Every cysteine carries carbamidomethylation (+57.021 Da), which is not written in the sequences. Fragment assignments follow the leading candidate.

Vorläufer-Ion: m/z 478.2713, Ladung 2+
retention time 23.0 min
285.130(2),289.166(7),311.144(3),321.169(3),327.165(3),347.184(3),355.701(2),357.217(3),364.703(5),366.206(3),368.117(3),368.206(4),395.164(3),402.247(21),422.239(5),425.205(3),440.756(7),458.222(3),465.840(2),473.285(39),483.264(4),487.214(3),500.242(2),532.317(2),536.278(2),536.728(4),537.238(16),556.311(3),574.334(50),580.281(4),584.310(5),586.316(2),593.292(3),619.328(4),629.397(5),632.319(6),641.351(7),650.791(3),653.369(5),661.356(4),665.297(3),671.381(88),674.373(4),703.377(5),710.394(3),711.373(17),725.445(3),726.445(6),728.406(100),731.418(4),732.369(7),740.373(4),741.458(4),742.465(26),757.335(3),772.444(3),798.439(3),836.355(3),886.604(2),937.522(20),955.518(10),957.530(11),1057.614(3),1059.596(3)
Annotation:
289.166	y2 +NR
402.247	y3 +L
473.285	y4 +A
574.334	y5 +T
671.381	y6 +P
728.406	y7 +G
364.703	y7(2+)
483.264	b6
556.311	y5-H2O
653.369	y6-H2O
710.394	y7-H2O
711.373	y7-NH3
355.701	y7-H2O(2+)
440.756	y9-H2O(2+)
536.278	b7-H2O
327.165	internal GPTA
Rank 1: GGLGPTALNR
How sure: 0.99
PTMs: none
Molecular formula: C40H70N14O13
Matched intensity: 60%
Cleavages seen: 6 of 9
Observed mass: 954.528 Da
Residues whose order the peaks leave open: G1-L3, N9-R10

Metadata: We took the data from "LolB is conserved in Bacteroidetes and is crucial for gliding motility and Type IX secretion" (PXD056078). Sample source (organism): Flavobacterium johnsoniae. Protein digestion was performed with trypsin. The mass spectrometer was timsTOF Pro.